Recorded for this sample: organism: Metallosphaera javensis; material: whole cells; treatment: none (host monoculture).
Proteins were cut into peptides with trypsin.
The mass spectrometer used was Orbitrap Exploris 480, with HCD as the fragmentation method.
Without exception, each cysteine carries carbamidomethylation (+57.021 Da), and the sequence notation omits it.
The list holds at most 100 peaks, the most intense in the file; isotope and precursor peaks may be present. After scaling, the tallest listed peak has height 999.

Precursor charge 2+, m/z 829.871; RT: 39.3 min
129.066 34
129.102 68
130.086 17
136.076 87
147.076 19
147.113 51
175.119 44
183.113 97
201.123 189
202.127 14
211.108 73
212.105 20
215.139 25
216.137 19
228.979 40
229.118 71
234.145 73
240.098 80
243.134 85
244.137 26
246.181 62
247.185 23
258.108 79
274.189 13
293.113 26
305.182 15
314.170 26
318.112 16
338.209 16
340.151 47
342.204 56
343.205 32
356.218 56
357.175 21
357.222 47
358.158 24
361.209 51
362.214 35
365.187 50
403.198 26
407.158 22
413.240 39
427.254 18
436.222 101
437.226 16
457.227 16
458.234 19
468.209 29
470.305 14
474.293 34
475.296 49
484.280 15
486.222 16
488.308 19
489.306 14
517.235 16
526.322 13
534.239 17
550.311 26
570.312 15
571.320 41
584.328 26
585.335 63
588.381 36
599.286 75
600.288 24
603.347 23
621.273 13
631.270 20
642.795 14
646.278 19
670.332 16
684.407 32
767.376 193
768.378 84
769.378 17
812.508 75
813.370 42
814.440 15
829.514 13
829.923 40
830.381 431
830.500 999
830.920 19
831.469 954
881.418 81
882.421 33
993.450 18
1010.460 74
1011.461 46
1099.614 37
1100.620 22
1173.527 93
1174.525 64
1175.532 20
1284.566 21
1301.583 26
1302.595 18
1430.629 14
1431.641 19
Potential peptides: {"EVEQYENPAYAMSK": "99%"}
Mods: none | Molecular formula: C72H107N17O26S | Theoretical neutral mass: 1657.7294 Da | Measured neutral mass: 1657.727 Da | Stretches of unproven order: E1-V2, P8-A9
Marked peaks:
  129.102 y1-H2O
  130.086 y1-NH3
  136.076 immonium Y
  147.113 y1
  201.123 a2
  202.127 a2 isotope
  211.108 b2-H2O
  212.105 int(NP)
  216.137 y2-H2O
  229.118 b2
  234.145 y2
  240.098 int(EQ-H2O)
  258.108 int(EQ)
  293.113 int(YE)
  340.151 b3-H2O
  357.175 int(VEQ)
  358.158 b3
  365.187 y3
  403.198 int(PAYA)
  407.158 int(YEN)
  436.222 y4
  437.226 y4 isotope
  468.209 b4-H2O
  486.222 b4
  534.239 int(PAYAM)
  599.286 y5
  600.288 y5 isotope
  621.273 int(PAYAMS)
  631.270 b5-H2O
  767.376 y7
  768.378 y7 isotope
  769.378 y7 2nd isotope
  881.418 y8
  882.421 y8 isotope
  1010.460 y9
  1011.461 y9 isotope
  1173.527 y10
  1174.525 y10 isotope
  1175.532 y10 2nd isotope
  1284.566 y11-NH3
  1301.583 y11
  1302.595 y11 isotope
  1430.629 y12
  1431.641 y12 isotope